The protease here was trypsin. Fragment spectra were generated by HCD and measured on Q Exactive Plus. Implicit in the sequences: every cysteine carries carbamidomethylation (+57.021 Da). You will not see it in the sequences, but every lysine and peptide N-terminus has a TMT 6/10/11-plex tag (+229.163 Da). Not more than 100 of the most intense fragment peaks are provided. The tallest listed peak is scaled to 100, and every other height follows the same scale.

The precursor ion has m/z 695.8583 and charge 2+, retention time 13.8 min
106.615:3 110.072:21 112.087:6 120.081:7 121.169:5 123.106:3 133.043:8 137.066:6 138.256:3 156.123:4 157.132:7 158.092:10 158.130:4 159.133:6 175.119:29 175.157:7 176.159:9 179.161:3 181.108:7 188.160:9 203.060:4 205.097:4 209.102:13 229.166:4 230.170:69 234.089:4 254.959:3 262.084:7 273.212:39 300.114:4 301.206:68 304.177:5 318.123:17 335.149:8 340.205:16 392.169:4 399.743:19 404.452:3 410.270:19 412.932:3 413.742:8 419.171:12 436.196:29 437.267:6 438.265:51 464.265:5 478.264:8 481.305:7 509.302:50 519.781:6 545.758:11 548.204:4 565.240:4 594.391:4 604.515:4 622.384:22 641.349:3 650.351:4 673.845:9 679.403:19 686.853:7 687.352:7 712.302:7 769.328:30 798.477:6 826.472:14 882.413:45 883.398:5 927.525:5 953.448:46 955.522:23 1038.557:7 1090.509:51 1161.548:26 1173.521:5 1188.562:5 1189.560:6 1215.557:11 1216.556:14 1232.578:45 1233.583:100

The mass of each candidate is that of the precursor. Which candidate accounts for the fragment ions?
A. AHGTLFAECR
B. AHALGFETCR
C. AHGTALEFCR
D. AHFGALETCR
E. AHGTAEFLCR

B, which is AHALGFETCR.

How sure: confident
What each peak is:
mz,ion
110.07,imm(H)
112.09,imm(R-NH3)
120.08,imm(F)
133.04,imm(C(cam))
158.09,y1-NH3
175.12,y1
181.11,internal-HA-CO
205.10,internal-GF
209.10,internal-HA
230.17,intact tag
234.09,internal-TC-CO
262.08,internal-TC
273.21,a1
301.21,b1
318.12,y2-NH3
335.15,y2
340.21,b5(2+)
410.27,a2
413.74,b6(2+)
419.17,y3-NH3
436.20,y3
438.27,b2
478.26,b7(2+)
481.31,a3
509.30,b3
519.78,b8-H2O(2+)
545.76,y9(2+)
565.24,y4
594.39,a4
622.38,b4
679.40,b5
686.85,p-H2O(2+)
687.35,p-H2O(2+) iso1
712.30,y5
769.33,y6
798.48,a6
826.47,b6
882.41,y7
927.53,a7
953.45,y8
955.52,b7
1038.56,b8-H2O
1090.51,y9